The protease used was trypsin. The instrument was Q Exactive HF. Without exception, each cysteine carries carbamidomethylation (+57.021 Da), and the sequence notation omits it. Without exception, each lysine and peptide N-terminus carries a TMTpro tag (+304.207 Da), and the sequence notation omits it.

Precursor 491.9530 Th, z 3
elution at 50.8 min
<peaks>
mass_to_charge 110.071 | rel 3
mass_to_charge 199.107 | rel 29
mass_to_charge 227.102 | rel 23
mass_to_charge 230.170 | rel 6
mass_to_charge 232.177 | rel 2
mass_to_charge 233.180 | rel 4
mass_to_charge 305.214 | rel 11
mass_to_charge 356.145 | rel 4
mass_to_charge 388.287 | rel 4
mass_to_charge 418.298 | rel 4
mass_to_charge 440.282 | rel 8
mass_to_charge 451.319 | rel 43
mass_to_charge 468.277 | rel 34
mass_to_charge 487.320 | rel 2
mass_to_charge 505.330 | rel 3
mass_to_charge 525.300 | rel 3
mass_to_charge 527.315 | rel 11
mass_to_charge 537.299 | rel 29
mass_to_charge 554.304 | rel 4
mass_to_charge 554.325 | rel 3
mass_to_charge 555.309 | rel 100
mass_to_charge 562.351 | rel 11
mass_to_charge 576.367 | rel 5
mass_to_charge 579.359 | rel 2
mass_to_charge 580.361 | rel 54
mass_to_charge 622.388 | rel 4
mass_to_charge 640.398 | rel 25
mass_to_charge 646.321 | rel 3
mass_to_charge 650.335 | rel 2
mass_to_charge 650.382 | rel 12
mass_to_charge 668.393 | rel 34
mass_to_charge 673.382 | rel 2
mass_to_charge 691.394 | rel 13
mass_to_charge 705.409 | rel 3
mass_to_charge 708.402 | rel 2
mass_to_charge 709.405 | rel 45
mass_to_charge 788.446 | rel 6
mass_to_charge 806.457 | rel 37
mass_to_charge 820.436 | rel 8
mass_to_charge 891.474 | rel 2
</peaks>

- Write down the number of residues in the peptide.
  Number of residues: 7.

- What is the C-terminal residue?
  The residue is lysine (K).

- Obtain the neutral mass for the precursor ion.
  1472.837 Da, the result of (m/z minus 1.00728) times 3.

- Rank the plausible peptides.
  #1 YSIPEEK - high

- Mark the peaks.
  [(199.107, "int PE-CO"), (227.102, "int PE"), (305.214, "cleaved tag"), (356.145, "int PEE"), (440.282, "a1+"), (451.319, "y1+"), (468.277, "b1+"), (527.315, "a2+"), (537.299, "b2-H2O+"), (555.309, "b2+"), (562.351, "y2-H2O+"), (580.361, "y2+"), (640.398, "a3+"), (650.382, "b3-H2O+"), (668.393, "b3+"), (691.394, "y3-H2O+"), (709.405, "y3+"), (788.446, "y4-H2O+"), (806.457, "y4+")]

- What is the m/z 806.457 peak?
  The peak at m/z 806.457 belongs to y4+, i.e. the last 4 residues (PEEK), charge 1+.

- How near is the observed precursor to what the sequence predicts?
  Theoretical m/z = 491.9530, thus error = 0.0 ppm.

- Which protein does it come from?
  Calcium uptake protein 3, mitochondrial (Micu3, A0A8I6A2H6), residues 406 to 412; number of other genes with the same peptide: 1.